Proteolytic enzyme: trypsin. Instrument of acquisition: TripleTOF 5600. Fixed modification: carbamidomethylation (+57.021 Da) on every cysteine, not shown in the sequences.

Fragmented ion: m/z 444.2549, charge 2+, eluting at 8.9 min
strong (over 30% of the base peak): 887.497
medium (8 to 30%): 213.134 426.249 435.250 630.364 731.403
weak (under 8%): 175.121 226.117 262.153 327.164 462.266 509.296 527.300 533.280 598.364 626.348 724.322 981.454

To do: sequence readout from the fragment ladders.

The precursor, m/z 444.2549 with charge state 2+, has neutral mass 886.495 Da.

Stepping through the y ions from the C-terminus, beginning from water plus a proton (19.018):
y1 175.121: +156.103 = R
y2 262.153: +87.032 = S
y4 462.266: +200.113 = possibly L/I + S, or T + V
y6 630.364: +168.098 = possibly A + P
y7 731.403: +101.039 = T
Last y ion to whole peptide (MH+): 156.10 = R

b-ion series, N-terminus onward, starting at 1.007 (a proton):
b ion 426.249: +425.242 = an open gap
b ion 527.300: +101.051 = T
End of the b ladder to MH+ - H2O: 342.19 = possibly R + W

Between the cleavages of b 527.300 and y 262.153, by the precursor mass: 99.06 = V

What the steps support is RT<168.098>TVSR; they leave the rest open.

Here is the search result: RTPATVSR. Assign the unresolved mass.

- PA: calculated 168.090, observed 168.098
Its calculated mass is 886.498 Da, and the precursor gives 886.495.

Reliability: 99%
Assigned peaks: 630.36 = y6, 435.25 = parent-H2O++, 731.40 = y7, 426.25 = b4, 462.27 = y4, 626.35 = b6, 175.12 = y1, 598.36 = a6, 509.30 = b5-H2O, 262.15 = y2, 527.30 = b5